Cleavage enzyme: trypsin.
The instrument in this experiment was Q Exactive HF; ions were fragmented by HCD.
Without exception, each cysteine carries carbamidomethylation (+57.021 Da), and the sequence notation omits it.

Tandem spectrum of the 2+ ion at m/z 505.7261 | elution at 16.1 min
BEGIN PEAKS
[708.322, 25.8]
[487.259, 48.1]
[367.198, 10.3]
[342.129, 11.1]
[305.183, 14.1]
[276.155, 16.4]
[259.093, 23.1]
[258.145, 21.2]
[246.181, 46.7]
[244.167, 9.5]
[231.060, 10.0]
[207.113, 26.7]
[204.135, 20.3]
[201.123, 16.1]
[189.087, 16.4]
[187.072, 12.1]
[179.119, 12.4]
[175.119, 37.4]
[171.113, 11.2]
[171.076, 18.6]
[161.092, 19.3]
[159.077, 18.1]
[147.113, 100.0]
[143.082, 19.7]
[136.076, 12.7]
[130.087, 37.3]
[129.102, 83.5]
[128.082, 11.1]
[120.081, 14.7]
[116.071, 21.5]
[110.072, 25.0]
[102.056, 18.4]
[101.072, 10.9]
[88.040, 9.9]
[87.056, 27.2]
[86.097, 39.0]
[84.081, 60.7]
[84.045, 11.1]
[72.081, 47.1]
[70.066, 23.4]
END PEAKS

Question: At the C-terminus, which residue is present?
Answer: Lysine, symbol K.

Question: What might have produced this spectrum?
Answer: {"STNPDEYGK": 0.99}

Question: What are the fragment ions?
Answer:
y1: 147.113
y1-H2O: 129.102
imm K-NH3: 84.081
y1-NH3: 130.087
imm N: 87.056
y6: 708.322
imm P: 70.066
y2: 204.135
a2: 161.092
b2-H2O: 171.076
imm E: 102.056
b2: 189.087
imm Y: 136.076
internal PDE: 342.129
imm E-H2O: 84.045
y3: 367.198
imm D: 88.040

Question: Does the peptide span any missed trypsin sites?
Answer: It has none.

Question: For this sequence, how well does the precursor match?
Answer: Using the theoretical m/z of 505.7249, one obtains an error of +2.4 ppm.